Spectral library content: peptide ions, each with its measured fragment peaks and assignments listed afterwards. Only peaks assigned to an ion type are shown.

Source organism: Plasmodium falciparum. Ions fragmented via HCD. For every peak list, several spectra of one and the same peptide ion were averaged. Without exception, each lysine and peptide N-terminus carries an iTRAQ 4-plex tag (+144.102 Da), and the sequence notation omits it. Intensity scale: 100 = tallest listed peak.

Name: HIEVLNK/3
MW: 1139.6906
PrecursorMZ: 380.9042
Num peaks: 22
102.055 19 immonium E
110.072 32 immonium H
145.110 63 cleaved tag
201.125 6 internal EV-CO
215.141 3 internal IE-CO
229.120 2 internal EV
243.136 4 internal IE
254.175 8 a(1)
262.653 27 b(3)++
274.191 3 y(1)-NH3
282.170 62 b(1)
291.216 100 y(1)
367.261 4 a(2)
388.234 40 y(2)-NH3
395.255 25 b(2)
405.260 96 y(2)
496.304 6 a(3)
501.319 4 y(3)-NH3
518.346 26 y(3)
524.298 62 b(3)
595.372 5 a(4)
623.368 22 b(4)
Confidence: firm

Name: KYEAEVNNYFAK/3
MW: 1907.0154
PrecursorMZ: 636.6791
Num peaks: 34
136.076 10 immonium Y
145.109 9 cleaved tag
290.688 4 b(2)++
291.215 50 y(1)
355.210 32 b(3)++
362.252 78 y(2)
390.728 28 b(4)++
417.305 6 b(1)
446.245 4 b(5)-H2O++
455.250 94 b(5)++
504.784 32 b(6)++
509.320 100 y(3)
552.797 5 b(7)-H2O++
553.295 5 b(7)-NH3++
561.805 53 b(7)++
580.368 4 b(2)
609.818 4 b(8)-H2O++
610.314 19 b(8)-NH3++
618.826 36 b(8)++
630.669 6 precursor-H2O+++
631.003 25 precursor-NH3+++
672.384 30 y(4)
691.843 5 b(9)-NH3++
700.356 5 b(9)++
709.412 14 b(3)
765.378 4 b(10)-NH3++
769.400 3 y(5)-NH3
780.449 11 b(4)
786.427 12 y(5)
881.496 3 a(5)
883.439 7 y(6)-NH3
900.470 11 y(6)
909.492 24 b(5)
1008.560 6 b(6)
Confidence: firm

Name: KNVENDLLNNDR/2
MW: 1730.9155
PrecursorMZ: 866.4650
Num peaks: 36
102.055 10 immonium E
145.109 49 cleaved tag
158.093 10 y(1)-NH3
175.120 100 y(1)
186.125 11 internal NV-CO
200.141 14 internal LN-CO
202.083 19 internal ND-CO
214.120 11 internal NV
216.099 14 internal EN-CO
226.084 10 internal EN-H2O
228.135 15 internal LN
229.094 57 internal NN
230.079 30 internal ND
244.094 15 internal EN
344.122 14 internal NND
417.308 12 b(1)
494.772 40 b(6)++
501.209 12 y(4)-NH3
518.235 13 y(4)
531.353 27 b(2)
551.315 16 b(7)++
602.427 17 a(3)
630.422 18 b(3)
631.319 12 y(5)
744.404 81 y(6)
759.471 20 b(4)
857.469 17 precursor-H2O++
857.961 47 precursor-NH3++
859.437 11 y(7)
873.509 12 b(5)
973.477 26 y(8)
988.537 57 b(6)
1101.627 13 b(7)
1102.513 22 y(9)
1201.589 15 y(10)
1315.629 28 y(11)
Confidence: firm

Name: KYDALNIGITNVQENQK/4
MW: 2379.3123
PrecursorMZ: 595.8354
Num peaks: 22
145.109 11 cleaved tag
291.215 56 y(1)
348.202 28 b(3)++
383.720 9 b(4)++
401.263 11 y(2)-H2O
402.245 15 y(2)-NH3
497.284 100 b(6)++
516.293 6 y(3)-NH3
533.317 27 y(3)
553.825 17 b(7)++
582.336 79 b(8)++
638.878 7 b(9)++
644.347 11 y(4)-H2O
645.333 6 y(4)-NH3
662.357 29 y(4)
680.399 9 b(10)-H2O++
695.396 13 b(3)
766.434 7 b(4)
773.388 11 y(5)-NH3
790.418 14 y(5)
879.519 9 b(5)
993.559 9 b(6)
Confidence: firm

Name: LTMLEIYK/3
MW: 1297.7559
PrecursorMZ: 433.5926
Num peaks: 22
102.055 20 immonium E
104.053 6 immonium M
136.076 45 immonium Y
145.108 21 cleaved tag
215.140 6 internal LE-CO
227.644 3 y(2)++
230.199 6 a(1)
243.135 3 internal LE
258.194 13 b(1)
291.216 100 y(1)
341.233 11 b(2)-H2O
359.243 39 b(2)
454.281 99 y(2)
462.289 19 a(3)
472.272 9 b(3)-H2O
490.284 50 b(3)
567.366 14 y(3)
575.377 7 a(4)
603.369 18 b(4)
678.398 5 y(4)-H2O
696.409 3 y(4)
732.413 12 b(5)
Confidence: firm

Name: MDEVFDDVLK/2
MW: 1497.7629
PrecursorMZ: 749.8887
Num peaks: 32
145.109 31 cleaved tag
201.124 3 internal EV-CO
217.082 2 internal DE-CO
229.119 2 internal EV
235.108 2 internal FD-CO
245.077 4 internal DE
248.154 5 a(1)
263.103 3 internal FD
274.188 5 y(1)-NH3
276.150 8 b(1)
291.215 100 y(1)
344.145 2 internal DEV
378.130 6 internal FDD
386.289 2 y(2)-H2O
391.177 57 b(2)
404.299 72 y(2)
492.225 15 a(3)
503.368 52 y(3)
520.220 75 b(3)
591.293 14 a(4)
618.395 39 y(4)
619.289 48 b(4)
733.423 16 y(5)
738.359 2 a(5)
740.885 4 precursor-H2O++
766.360 7 b(5)
880.491 30 y(6)
881.384 12 b(6)
979.558 10 y(7)
996.411 21 b(7)
1095.484 5 b(8)
1108.604 6 y(8)
Confidence: firm